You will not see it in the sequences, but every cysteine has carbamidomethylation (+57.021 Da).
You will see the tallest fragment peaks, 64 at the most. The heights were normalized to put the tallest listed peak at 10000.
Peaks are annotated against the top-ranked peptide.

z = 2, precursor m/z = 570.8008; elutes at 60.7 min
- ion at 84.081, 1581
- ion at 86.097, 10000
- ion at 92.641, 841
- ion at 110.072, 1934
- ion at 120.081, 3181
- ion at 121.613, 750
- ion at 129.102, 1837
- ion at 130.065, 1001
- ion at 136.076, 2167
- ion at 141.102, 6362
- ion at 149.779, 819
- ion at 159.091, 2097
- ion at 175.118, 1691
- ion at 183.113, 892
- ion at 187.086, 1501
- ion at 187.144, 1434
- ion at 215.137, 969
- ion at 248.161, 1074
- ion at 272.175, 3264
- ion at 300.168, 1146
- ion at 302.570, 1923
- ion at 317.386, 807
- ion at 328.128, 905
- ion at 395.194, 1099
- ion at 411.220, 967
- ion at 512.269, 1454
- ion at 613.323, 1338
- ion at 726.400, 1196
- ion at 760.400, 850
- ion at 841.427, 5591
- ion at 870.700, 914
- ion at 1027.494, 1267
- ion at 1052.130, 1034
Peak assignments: 248.161 = y_2, 411.220 = y_3, 512.269 = y_4, 613.323 = y_5, 726.400 = y_6, 841.427 = y_7, 1027.494 = y_8, 300.168 = b_2, 129.102 = y_1-H2O, 272.175 = a_2, 187.144 = LT-CO internal, 215.137 = LT internal, 84.081 = imm(K-NH3), 86.097 = imm(L/I), 136.076 = imm(Y), 159.091 = imm(W)
Leading candidate: LWDLTTYTK (0.99)
Formula: C54H81N11O16 | Error: +0.7 ppm | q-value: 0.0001 | Protein match: Histone acetyltransferase type B subunit 2 (ASPBRDRAFT_45728, A0A1L9UCN1) | Species: Aspergillus brasiliensis | Precursor neutral mass: 1139.587 Da

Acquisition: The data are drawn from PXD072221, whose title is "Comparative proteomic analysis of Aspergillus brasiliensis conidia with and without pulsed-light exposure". Source organism: Aspergillus brasiliensis CBS 101740. Sample details: strain: CBS 101740; material: conidia; treatment: pulsed light; dose: 1.24 J/cm2. The digest was prepared with trypsin. Acquired on Q Exactive HF.